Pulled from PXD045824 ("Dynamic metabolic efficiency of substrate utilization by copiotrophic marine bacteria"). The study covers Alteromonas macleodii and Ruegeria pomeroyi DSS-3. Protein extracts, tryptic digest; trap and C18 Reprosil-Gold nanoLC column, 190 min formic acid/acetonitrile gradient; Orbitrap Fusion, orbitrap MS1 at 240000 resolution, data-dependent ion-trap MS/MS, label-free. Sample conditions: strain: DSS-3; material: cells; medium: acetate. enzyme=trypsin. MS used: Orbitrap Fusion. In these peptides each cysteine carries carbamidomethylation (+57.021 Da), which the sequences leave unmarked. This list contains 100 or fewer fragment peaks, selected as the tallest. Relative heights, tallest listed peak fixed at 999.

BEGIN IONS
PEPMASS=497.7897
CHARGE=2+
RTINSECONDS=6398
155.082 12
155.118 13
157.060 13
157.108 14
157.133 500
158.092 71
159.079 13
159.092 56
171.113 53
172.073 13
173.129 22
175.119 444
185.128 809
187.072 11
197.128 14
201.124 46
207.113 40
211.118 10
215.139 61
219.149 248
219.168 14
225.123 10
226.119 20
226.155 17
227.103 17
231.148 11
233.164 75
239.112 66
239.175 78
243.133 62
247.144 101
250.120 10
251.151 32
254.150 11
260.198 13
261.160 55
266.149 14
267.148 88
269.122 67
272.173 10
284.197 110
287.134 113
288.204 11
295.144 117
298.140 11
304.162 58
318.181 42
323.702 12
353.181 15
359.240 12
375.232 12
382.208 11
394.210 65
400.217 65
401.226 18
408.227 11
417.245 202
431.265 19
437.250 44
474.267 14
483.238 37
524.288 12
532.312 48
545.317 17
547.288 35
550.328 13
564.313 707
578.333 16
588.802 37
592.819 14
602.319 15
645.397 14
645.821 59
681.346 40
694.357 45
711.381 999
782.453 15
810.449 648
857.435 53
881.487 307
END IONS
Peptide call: LAVFFIER
Reliability: almost certain
Runners-up: n/a
Formula: C49H75N11O11 | Monoisotopic mass: 993.5648 Da | Precursor error: +0.1 ppm | Explained intensity: 84% | Species: Ruegeria pomeroyi | Stretches of unproven order: none
Fragment annotation: 175.119 [y1+]; 304.162 [y2+]; 417.245 [y3+]; 564.313 [y4+]; 711.381 [y5+]; 810.449 [y6+]; 881.487 [y7+]; 185.128 [b2+]; 284.197 [b3+]; 431.265 [b4+]; 578.333 [b5+]; 157.108 [y1-H2O+]; 158.092 [y1-NH3+]; 287.134 [y2-NH3+]; 400.217 [y3-NH3+]; 547.288 [y4-NH3+]; 694.357 [y5-NH3+]; 157.133 [a2+]; 171.113 [int. AV]; 215.139 [int. IE-CO]; 219.149 [int. VF-CO]; 225.123 [int. IE-H2O]; 233.164 [int. FI-CO]; 243.133 [int. IE]; 247.144 [int. VF]; 261.160 [int. FI]; 267.148 [int. FF-CO]; 295.144 [int. FF]; 318.181 [int. AVF]; 394.210 [int. VFF]; 408.227 [int. FFI]